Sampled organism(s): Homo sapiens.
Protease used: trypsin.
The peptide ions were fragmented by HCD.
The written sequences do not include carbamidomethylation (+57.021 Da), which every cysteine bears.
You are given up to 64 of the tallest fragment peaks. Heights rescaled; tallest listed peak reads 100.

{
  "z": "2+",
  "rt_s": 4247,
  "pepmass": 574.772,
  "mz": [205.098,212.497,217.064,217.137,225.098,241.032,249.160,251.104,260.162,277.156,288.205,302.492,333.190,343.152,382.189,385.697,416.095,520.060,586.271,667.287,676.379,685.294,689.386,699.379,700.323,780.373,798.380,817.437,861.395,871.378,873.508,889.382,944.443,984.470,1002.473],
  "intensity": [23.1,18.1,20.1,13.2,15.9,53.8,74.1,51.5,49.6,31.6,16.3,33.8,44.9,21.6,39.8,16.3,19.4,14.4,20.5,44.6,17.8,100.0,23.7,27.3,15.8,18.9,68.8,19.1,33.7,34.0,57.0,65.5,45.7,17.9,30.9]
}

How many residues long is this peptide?
Peptide length = 10 residues.

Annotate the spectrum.
260.162 y2, 700.323 y6, 944.443 y8, 205.098 b2, 586.271 b5, 889.382 b8, 1002.473 b9, 871.378 b8-H2O, 984.470 b9-H2O, 382.189 int. PFH, 685.294 int. PFHSSE

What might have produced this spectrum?
GFPFHSSEIQ
Match probability: 99%
Alternatives: none